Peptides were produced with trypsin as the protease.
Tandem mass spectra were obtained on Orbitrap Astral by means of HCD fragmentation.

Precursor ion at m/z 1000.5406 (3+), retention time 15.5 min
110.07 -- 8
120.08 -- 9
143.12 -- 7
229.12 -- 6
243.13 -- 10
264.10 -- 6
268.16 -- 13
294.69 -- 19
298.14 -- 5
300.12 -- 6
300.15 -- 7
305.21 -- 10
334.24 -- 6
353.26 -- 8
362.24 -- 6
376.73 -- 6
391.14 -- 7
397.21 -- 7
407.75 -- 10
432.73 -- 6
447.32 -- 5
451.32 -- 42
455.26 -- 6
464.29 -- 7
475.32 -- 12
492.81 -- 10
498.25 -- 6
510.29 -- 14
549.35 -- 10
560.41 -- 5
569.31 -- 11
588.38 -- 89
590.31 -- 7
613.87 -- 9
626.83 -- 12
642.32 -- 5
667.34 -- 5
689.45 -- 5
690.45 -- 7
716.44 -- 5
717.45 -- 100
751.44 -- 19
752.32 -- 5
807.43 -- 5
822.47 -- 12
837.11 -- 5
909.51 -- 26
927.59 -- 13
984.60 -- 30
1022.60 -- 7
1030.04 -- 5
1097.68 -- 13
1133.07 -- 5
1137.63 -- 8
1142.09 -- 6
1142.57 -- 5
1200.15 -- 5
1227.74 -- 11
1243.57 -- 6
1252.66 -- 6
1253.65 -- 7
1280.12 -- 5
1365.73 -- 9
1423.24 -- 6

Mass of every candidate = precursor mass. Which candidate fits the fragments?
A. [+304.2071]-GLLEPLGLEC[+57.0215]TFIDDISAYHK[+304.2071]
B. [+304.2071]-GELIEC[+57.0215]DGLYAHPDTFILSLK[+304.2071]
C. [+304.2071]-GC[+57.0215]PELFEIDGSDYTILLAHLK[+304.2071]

Select A ([+304.2071]-GLLEPLGLEC[+57.0215]TFIDDISAYHK[+304.2071]). Matching the b and y ions to the spectrum gives 21 for A, 4 for B and 2 for C.

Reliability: 99%
Annotation:
451.32	y1+
588.38	y2+
294.69	y2++
751.44	y3+
822.47	y4+
909.51	y5+
455.26	y5++
1022.60	y6+
1137.63	y7+
569.31	y7++
1252.66	y8+
626.83	y8++
1365.73	y9+
807.43	y11++
1142.09	y17++
362.24	b1+
475.32	b2+
717.45	b4+
927.59	b6+
984.60	b7+
1097.68	b8+
1133.07	y17-H2O++
334.24	a1+
447.32	a2+
560.41	a3+
689.45	a4+
229.12	int. ID
243.13	int. LE
268.16	int. PLG
300.15	int. GLE
510.29	int. PLGLE
110.07	imm(H)
120.08	imm(F)
305.21	cleaved tag
1253.65	y8+ iso1